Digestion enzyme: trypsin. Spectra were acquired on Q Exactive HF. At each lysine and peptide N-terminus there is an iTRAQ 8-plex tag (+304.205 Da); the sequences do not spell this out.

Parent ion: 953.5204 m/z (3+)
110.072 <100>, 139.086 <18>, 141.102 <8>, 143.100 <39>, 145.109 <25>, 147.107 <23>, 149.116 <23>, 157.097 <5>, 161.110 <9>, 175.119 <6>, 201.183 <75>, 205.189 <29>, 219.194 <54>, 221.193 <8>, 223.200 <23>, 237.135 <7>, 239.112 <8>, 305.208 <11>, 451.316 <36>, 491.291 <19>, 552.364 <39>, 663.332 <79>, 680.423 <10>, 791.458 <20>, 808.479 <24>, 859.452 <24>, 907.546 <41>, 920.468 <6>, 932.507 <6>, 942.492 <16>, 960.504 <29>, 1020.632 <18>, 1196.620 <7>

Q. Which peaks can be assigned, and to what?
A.
110.072,imm H
237.135,internal-HV
239.112,internal-TH
451.316,y1
491.291,b1
552.364,y2
663.332,b3
680.423,y3
791.458,y4-NH3
808.479,y4
859.452,b5
907.546,y5
932.507,a6
942.492,b6-H2O
960.504,b6
1020.632,y6
1196.620,b8

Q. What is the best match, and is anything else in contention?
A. {"WGDPVTHVLDDGELLVQQTK": 0.99}